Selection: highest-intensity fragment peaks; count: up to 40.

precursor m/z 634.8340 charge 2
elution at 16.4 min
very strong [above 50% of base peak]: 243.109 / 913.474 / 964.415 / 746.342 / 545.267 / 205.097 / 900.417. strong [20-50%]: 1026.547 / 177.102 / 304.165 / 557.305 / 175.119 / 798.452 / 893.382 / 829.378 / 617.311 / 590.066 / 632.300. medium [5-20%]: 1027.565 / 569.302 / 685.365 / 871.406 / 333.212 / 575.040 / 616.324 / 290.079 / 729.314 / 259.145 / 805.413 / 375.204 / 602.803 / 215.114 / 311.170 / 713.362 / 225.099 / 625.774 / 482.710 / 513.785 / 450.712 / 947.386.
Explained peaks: y3+ 333.212, y5+ 557.305, y6+ 685.365, y7+ 798.452, y8+ 913.474, y9+ 1026.547, y9++ 513.785, b3+ 243.109, y10-NH3++ 569.302, b3-H2O+ 225.099, a3+ 215.114
Leading candidate: GGQIDLQSHSVK, 0.99
PTMs: none; Calculated monoisotopic mass: 1267.6521 Da; Mass error: +1.1 ppm; Backbone bonds with an ion: 6 of 11; Order not shown by the fragments: G1-Q3, S8-H9, S10-K12

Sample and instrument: Sample origin: Nicotiana benthamiana. Sample conditions: material: leaf; treatment: AZD-8055 (TOR inhibitor); dose: 10 µM. The proteins had been digested by trypsin. MS/MS on Q Exactive, fragmentation by HCD.